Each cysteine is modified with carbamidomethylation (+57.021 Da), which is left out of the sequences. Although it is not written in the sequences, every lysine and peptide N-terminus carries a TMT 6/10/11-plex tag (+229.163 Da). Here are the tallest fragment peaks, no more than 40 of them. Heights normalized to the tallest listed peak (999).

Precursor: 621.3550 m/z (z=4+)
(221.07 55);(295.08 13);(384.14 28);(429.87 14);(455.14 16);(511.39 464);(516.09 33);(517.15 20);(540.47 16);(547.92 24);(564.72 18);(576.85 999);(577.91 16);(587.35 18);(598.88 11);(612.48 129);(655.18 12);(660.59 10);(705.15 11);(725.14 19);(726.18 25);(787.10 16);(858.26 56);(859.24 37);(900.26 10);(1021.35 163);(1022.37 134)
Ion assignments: no ion series assigned
Top candidate: SLAILESMVLNSQSLYQK
How sure: uncertain

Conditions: In terms of species, the sample is from Mus musculus. For digestion, trypsin was used. Method used for fragmentation: CID. Fragment masses are of low resolution, good to about 0.5 m/z.